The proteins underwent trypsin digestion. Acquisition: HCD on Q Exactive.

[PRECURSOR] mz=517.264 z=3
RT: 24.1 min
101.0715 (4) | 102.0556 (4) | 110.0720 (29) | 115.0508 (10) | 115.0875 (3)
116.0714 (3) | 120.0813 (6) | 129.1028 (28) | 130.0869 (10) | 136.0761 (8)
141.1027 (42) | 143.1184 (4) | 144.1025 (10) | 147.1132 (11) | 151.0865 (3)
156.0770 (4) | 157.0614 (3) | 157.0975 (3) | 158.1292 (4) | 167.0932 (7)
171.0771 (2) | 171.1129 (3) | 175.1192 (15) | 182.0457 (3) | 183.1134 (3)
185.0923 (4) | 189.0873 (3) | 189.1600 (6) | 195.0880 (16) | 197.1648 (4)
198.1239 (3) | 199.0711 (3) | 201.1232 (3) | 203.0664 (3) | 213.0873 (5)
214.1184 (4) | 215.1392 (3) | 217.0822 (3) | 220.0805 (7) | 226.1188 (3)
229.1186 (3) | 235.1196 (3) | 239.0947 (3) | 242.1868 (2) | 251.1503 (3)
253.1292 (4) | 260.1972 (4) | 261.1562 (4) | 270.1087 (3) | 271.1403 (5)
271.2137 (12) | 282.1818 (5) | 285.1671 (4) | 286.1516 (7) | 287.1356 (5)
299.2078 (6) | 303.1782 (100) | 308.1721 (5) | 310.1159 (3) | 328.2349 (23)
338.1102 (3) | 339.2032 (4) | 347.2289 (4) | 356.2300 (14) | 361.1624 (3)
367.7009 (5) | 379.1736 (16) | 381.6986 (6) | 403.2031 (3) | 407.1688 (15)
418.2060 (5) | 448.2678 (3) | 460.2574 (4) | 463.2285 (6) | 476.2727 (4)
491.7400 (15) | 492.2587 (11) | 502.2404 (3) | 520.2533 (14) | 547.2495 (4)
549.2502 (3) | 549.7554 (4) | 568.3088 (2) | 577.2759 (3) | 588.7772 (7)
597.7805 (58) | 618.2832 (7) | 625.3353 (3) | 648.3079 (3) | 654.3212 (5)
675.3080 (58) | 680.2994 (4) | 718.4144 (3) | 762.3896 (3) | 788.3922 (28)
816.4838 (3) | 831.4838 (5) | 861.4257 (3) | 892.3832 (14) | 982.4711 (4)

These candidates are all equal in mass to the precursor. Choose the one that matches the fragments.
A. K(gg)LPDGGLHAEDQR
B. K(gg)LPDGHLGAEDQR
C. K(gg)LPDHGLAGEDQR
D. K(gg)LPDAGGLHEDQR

The answer is K(gg)LPDGHLGAEDQR, option B. Matched ions (b and y): 14 for A, 18 for B, 15 for C and 11 for D.

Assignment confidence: high, 99%
Identified fragments: imm Q 101.0715, imm E 102.0556, imm H 110.0720, internal-LG-CO 143.1184, internal-GH-CO 167.0932, internal-LG 171.1129, y(1) 175.1192, internal-PD-CO 185.0923, internal-GH 195.0880, internal-PD 213.0873, internal-HL 251.1503, internal-PDG 270.1087, y(2)-H2O 285.1671, y(2)-NH3 286.1516, y(2) 303.1782, internal-GHL 308.1721, internal-DGH 310.1159, a(2) 328.2349, b(2)-NH3 339.2032, b(2) 356.2300, b(6)(2+) 381.6986, internal-PDGH 407.1688, y(3) 418.2060, y(8)(2+) 463.2285, y(9)(2+) 491.7400, internal-PDGHL 520.2533, y(4) 547.2495, y(10)(2+) 549.2502, y(10)(2+) iso1 549.7554, b(4) 568.3088, internal-PDGHLG 577.2759, y(11)-H2O(2+) 588.7772, y(11)(2+) 597.7805, y(5) 618.2832, b(5) 625.3353, y(12)(2+) 654.3212, y(6) 675.3080, b(6) 762.3896, y(7) 788.3922, y(9) 982.4711